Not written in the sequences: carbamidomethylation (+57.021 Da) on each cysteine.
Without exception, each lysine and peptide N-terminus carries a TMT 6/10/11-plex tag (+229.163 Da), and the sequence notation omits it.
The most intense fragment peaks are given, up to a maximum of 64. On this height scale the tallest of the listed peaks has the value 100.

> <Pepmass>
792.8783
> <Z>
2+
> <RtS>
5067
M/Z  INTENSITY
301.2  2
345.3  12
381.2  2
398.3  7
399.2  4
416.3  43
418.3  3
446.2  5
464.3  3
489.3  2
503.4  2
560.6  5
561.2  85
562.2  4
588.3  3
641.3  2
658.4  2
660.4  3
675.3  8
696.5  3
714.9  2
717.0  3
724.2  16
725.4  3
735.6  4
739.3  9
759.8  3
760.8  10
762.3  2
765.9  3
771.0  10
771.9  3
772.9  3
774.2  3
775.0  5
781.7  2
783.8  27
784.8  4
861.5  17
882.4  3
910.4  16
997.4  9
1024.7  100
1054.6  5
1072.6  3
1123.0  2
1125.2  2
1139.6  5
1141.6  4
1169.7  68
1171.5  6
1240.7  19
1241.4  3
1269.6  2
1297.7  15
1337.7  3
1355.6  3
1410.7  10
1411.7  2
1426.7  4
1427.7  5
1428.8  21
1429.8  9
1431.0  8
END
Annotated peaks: 416.3 (y3 +QIR); 588.3 (y5 +GD); 675.3 (y6 +S); 861.5 (y7 +W); 1024.7 (y8 +Y); 1139.6 (y9 +D); 1240.7 (y10 +T); 345.3 (b1 +D); 446.2 (b2 +T); 561.2 (b3 +D); 724.2 (b4 +Y); 910.4 (b5 +W); 997.4 (b6 +S); 1054.6 (b7 +G); 1169.7 (b8 +D); 1297.7 (b9 +Q); 1410.7 (b10 +I); 398.3 (y3-18); 658.4 (y6-17); 418.3 (a2); 696.5 (a4); 1141.6 (a8); 1269.6 (a9); 783.8 (precursor-18^2); 562.2 (b3 13C); 725.4 (b4 13C); 1411.7 (b10 13C)
Best hit: DTDYWSGDQIR
Confidence: secure, 99%
Close rivals: none
Formula: C66[13C]4H102N17[15N]O24
Calculated mass: 1583.7419 Da
Error: +0.1 ppm
Bond coverage: 10 of 10
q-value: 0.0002

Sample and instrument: Origin (species): Paratrimastix pyriformis. Experimental condition: material: cells; tmt channels: differential centrifugation subcellular fractions (LOPIT). The proteins had been digested by trypsin. The instrument was Orbitrap Fusion, and the fragmentation method was CID. Low-resolution MS/MS; allow 0.5 m/z on fragment masses.